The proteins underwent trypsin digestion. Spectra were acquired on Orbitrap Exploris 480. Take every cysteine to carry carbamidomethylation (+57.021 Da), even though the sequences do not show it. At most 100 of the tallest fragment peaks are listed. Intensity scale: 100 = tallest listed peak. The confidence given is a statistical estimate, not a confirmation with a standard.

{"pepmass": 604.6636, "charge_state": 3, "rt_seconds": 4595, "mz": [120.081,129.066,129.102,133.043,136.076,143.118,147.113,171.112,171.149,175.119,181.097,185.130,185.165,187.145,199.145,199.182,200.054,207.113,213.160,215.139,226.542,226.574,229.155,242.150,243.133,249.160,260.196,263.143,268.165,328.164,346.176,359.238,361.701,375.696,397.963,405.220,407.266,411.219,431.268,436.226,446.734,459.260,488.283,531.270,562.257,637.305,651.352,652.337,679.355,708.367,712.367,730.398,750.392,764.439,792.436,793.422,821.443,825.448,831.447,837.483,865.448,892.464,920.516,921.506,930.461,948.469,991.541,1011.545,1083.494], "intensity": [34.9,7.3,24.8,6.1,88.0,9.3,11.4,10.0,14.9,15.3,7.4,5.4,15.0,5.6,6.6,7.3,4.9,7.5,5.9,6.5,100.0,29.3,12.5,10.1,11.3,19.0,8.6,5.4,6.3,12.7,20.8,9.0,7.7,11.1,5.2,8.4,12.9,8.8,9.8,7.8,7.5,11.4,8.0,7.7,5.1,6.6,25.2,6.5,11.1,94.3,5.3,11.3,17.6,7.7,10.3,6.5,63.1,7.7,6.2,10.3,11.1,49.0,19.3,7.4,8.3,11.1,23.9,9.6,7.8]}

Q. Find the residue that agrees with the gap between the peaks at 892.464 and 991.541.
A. The gap is 99.077, which matches valine (V), residue mass 99.068.

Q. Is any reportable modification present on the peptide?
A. No reportable modification.

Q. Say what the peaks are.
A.
m/z 708.367: y(6)
m/z 136.076: imm. Y
m/z 821.443: y(7)
m/z 892.464: b(9)
m/z 651.352: y(5)
m/z 991.541: b(10)
m/z 346.176: y(6)-NH3^2
m/z 920.516: y(8)
m/z 750.392: b(7)
m/z 175.119: y(1)
m/z 185.165: internal VI-CO
m/z 243.133: internal EL
m/z 375.696: b(7)^2
m/z 242.150: internal AAV
m/z 171.112: internal AV
m/z 143.118: internal AV-CO
m/z 359.238: y(3)
m/z 411.219: b(8)^2
m/z 488.283: y(4)
m/z 436.226: b(4)
m/z 446.734: b(9)^2
m/z 637.305: b(6)
m/z 215.139: internal EL-CO
m/z 213.160: internal VI
m/z 185.130: internal LA

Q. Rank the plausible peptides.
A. VQHASNLAAVIGYELAR
Confidence in the match: 0.99

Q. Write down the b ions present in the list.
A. b4, b6, b7, b8, b9 and b10.

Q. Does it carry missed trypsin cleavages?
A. Zero.

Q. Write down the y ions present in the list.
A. y1, y3, y4, y5, y6, y7 and y8.

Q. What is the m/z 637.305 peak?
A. m/z 637.305, ion b(6), the first 6 residues (VQHASN), charge 1+.